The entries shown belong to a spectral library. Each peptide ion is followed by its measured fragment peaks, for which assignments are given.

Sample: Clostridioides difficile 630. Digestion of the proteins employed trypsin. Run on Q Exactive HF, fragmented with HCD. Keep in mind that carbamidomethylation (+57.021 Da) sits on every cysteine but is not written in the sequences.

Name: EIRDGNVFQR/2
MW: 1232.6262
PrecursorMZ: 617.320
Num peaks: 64
102.055 5 a1
112.087 6 immonium R-NH3
115.087 13
120.081 47 immonium F
129.102 98
130.087 25
136.076 22
147.113 40
158.092 17 y1-NH3
175.120 53 y1
186.087 5
187.144 18
197.128 16
211.887 12
212.104 12
215.139 44 a2
234.145 20
235.119 7
240.135 6
258.145 31
269.124 7
276.156 17
286.147 6 b5++
303.179 6 y2
313.150 6
355.198 16
363.186 21
399.233 12 b3
408.221 11
426.234 27
444.241 5
450.245 18 y3
476.271 18
488.239 13
514.259 14 b4
525.303 5
549.315 11 y4
552.799 100 y9++
575.341 17
599.800 7
601.322 11
608.314 68 prec-H2O++
666.354 6
685.330 15 b6
717.304 6
718.309 13
720.382 30 y6
721.377 17
746.356 13
756.399 20 a7
784.395 29 b7
795.403 5
835.410 36 y7
885.444 5
886.429 16
887.432 20
903.464 14 a8
931.462 19 b8
958.444 15
974.477 17 y8-NH3
1000.518 7
1031.527 6 a9
1059.517 12 b9
1087.544 6 y9-NH3
Match confidence: 0.99

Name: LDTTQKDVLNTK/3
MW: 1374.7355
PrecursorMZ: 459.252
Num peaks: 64
101.072 10 immonium Q
110.072 11
120.082 9
129.066 12
129.103 100 y1-H2O
130.087 26 y1-NH3
136.076 10
143.118 23
147.113 41 y1
149.045 13
157.097 9
157.134 8
167.056 10
169.061 21
173.129 36
175.119 10
183.113 29
185.092 8
186.088 41
189.087 10
201.123 30 a2
210.131 10
212.140 8
217.082 12
221.085 11
225.043 16
229.118 22 b2
230.114 13
239.095 12
240.135 14
248.161 30 y2
299.062 12
300.120 11
345.181 11 y3-NH3
362.203 25 y3
402.236 12
403.239 19
416.289 45
464.268 13 y8-H2O++
464.761 14 y8-NH3++
475.288 26 y4
504.283 12
512.296 8
514.790 8 y9-H2O++
523.793 15 y9++
574.335 24
574.823 9
617.372 11
618.374 16
622.828 25 y11-H2O++
623.322 15 y11-NH3++
631.834 43 y11++
643.419 15
645.340 9
689.392 41
690.384 8
716.370 21
730.454 8
731.459 25
746.384 19
803.385 8
817.478 37 y7
928.521 12
945.541 12 y8
Match confidence: 0.99

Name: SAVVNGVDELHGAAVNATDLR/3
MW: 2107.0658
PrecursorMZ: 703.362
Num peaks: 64
110.072 17 immonium H
129.103 6
131.082 52 a2
153.102 14
159.077 68 b2
171.149 28 int. VV-CO
175.120 15 y1
185.166 30
199.145 7 int. VV
201.106 25
210.196 20
213.124 39
214.118 4 int. VN
214.163 5
229.101 30
231.098 5
258.145 88 b3
271.140 15 int. VNG
271.174 5 y2-NH3
288.204 96 y2
305.981 8
329.219 5 a4
342.181 6
357.216 4 b4
498.183 5
515.207 6
562.794 28 y11++
596.828 17
597.329 65
660.432 5
683.858 5 y13++
689.357 24 y6
741.371 6 y14++
741.873 8 y14++ iso1
748.342 4
763.434 5
764.438 19
765.337 5
788.430 14 y7
819.414 20 y16++
850.462 15
851.478 24
858.927 4
859.455 28 y8
860.470 6
864.427 5
867.929 14 y17-NH3++
868.425 17 y17-NH3++ iso1
876.432 46 y17++
917.966 6
925.968 18 y18++
926.474 30 y18++ iso1
930.507 24 y9
963.553 6
964.568 23
965.552 19
987.520 100 y10
1096.595 16
1124.585 65 y11
1192.652 5
1193.647 29
1237.671 7 y12
1465.686 5
1481.731 7 y14
Match confidence: 0.99